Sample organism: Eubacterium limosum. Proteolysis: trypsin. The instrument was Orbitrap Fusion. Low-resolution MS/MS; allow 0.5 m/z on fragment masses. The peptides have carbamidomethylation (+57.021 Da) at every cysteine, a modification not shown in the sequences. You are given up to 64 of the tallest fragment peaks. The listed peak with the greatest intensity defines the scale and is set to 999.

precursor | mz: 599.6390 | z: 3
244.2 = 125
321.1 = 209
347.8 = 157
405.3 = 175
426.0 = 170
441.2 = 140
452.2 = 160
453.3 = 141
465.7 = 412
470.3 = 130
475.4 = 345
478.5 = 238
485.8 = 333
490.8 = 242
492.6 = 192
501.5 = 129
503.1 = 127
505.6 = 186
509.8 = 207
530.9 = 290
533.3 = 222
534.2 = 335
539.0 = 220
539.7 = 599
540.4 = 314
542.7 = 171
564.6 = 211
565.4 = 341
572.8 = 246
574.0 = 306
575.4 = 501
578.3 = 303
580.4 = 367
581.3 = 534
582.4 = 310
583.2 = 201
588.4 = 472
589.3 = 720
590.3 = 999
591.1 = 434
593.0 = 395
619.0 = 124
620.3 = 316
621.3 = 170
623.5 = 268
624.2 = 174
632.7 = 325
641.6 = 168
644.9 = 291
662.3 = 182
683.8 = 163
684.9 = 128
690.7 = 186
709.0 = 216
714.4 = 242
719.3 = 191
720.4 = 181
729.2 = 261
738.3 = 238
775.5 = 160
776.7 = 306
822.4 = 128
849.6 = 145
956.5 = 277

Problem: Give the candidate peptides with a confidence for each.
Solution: VHTGVGVAEVEVSDDGVK
Confidence: 0.99

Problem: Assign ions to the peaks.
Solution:
426.0 → b9^2+
475.4 → b10^2+
533.3 → y5
539.0 → y10^2+
539.7 → b11^2+
589.3 → b12^2+
620.3 → y6
621.3 → y6 isotope
632.7 → b13^2+
690.7 → b14^2+
719.3 → y7
776.7 → b16^2+
849.6 → y17^2+

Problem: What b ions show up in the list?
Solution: b9, b10, b11, b12, b13, b14 and b16.

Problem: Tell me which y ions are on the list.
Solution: y5, y6, y7, y10 and y17.

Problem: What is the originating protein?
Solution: Dihydrolipoyl dehydrogenase (lpd, A0A6N2YYR4), residues 228 to 245; it is shared, with other genes numbering 1.